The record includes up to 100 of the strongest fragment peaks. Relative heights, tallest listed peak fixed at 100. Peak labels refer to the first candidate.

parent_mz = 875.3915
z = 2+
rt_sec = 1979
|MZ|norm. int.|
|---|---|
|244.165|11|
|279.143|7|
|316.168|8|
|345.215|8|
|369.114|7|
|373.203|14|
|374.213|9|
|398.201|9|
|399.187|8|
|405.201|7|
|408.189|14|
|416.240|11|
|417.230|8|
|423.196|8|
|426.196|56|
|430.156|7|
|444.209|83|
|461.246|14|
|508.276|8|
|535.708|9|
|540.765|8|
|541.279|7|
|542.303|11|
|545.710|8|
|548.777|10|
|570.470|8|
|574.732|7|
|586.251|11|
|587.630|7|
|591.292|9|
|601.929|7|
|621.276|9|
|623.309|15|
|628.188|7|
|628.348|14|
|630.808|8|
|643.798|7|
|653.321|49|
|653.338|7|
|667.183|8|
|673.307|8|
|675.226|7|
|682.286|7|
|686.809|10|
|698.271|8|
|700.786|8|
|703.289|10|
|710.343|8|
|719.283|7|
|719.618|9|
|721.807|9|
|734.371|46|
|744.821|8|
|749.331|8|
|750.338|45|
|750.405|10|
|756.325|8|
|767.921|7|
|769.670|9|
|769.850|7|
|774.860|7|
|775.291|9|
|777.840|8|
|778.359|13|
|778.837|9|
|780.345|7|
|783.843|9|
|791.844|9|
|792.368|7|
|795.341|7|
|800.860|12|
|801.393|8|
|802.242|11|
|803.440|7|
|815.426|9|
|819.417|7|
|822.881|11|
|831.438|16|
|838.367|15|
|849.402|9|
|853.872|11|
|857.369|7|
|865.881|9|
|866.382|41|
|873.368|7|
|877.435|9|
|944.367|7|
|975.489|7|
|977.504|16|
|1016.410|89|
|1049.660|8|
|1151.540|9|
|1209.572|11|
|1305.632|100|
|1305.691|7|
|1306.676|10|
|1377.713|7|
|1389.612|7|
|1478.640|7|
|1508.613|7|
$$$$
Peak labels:
244.17,y2 +PK
345.22,y3 +T
508.28,y4 +Y
734.37,y6 +PE
849.40,y7 +D
586.25,b4
1016.41,b7 +EWD
703.29,b10^2 +PEY
698.27,b5-17
866.38,parent-18^2
Proposed sequence: (+57.02)-NREEEWDPEYTPK (prob. 25%); else NRE(+57.02)EEWDPEYTPK (prob. 10%); else NREE(+57.02)EWDPEYTPK (prob. 10%); else something unlisted (prob. 55%)

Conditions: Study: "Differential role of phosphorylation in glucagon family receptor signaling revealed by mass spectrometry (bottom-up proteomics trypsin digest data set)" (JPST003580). Species of origin: Homo sapiens. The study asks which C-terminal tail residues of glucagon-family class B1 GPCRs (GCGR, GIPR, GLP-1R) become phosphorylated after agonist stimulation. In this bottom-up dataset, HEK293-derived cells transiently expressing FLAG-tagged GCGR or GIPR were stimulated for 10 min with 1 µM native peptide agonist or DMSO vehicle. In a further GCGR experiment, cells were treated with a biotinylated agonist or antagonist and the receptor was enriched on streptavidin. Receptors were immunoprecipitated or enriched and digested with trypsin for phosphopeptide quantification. Experimental condition: strain: FreeStyle 293-F; material: cells; treatment: vehicle (DMSO); time: 10 min. Proteolytic enzyme: trypsin.